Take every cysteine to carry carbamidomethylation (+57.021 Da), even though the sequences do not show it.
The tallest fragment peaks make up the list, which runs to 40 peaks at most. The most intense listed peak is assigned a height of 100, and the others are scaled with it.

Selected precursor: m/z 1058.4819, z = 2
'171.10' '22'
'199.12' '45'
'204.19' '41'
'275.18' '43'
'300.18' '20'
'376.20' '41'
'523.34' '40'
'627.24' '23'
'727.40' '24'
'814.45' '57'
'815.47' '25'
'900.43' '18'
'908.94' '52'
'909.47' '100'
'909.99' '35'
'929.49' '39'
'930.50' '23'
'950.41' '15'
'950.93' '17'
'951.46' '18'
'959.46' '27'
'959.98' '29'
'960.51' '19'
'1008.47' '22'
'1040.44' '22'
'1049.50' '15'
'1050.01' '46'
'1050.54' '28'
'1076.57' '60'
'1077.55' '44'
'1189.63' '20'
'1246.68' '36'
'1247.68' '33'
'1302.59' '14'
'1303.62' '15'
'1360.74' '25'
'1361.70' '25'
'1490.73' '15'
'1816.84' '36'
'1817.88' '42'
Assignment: TPTPDDENGLFDSGFFTAGK - 0.99
Modifications: none; Chemical formula: C94H134N22O34; Monoisotopic mass: 2114.9433 Da; Error: +2.8 ppm; Bonds covered: 14 of 19; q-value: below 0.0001; Protein: Blue (type 1) copper domain-containing protein (Nmar_0918, A9A2A3); Residues: 85-104
Ion assignments: [(204.19, "y2 +GK"), (275.18, "y3 +A"), (376.20, "y4 +T"), (523.34, "y5 +F"), (727.40, "y7 +GF"), (814.45, "y8 +S"), (929.49, "y9 +D"), (1076.57, "y10 +F"), (1189.63, "y11 +L"), (1246.68, "y12 +G"), (1360.74, "y13 +N"), (1816.84, "y17"), (908.94, "y17^2+"), (959.46, "y18^2+ +T"), (199.12, "b2 +TP"), (300.18, "b3 +T"), (627.24, "b6 +PDD"), (1040.44, "b10"), (1302.59, "b12 +FD"), (950.41, "y18-H2O^2+"), (171.10, "a2"), (1049.50, "precursor-H2O^2+"), (815.47, "y8 iso1"), (930.50, "y9 iso1"), (1077.55, "y10 iso1"), (1247.68, "y12 iso1"), (1361.70, "y13 iso1"), (1817.88, "y17 iso1")]

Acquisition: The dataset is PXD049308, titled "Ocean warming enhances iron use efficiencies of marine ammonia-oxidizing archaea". The sample comes from Nitrosopumilus maritimus SCM1. Experimental condition: strain: SCM1; material: whole cells; medium: trace metal clean medium with 1 mM ammonia. Digestion enzyme: trypsin. Mass spectrometer used: Orbitrap Fusion. Fragment tolerance: 0.5 m/z.